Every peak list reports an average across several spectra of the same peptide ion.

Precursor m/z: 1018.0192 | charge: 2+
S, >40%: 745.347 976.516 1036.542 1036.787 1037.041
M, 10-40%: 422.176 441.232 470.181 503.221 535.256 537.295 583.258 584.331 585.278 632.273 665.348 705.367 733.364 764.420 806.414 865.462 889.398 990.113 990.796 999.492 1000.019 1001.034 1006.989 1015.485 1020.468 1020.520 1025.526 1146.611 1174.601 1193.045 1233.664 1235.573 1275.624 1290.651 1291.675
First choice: GC(+57.02)SVVELGSGIGITGILC(+57.02)SR
Conf.: 0.99
Lower-ranked matches: none found
Mods: carbamidomethylation on C2 and carbamidomethylation on C18 | Molecular formula: C84H147N25O29S2 | Calculated monoisotopic mass: 2034.0238 Da | Explained intensity: 28% | Bonds covered: 10 of 19 | Stretches of unproven order: G1-V5, G10-I11, G12-I13, G15-I16, C18-R20
Fragment assignments: y3 = 422.18 | y4 = 535.26 | y6 = 705.37 | y7 = 806.41 | y9 = 976.52 | y11 = 1146.61 | y12 = 1233.66 | y13 = 1290.65 | b5 = 503.22 | b6 = 632.27 | b7 = 745.35 | b9 = 889.40

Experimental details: Sample organism: Zea mays. Fragmented by CID.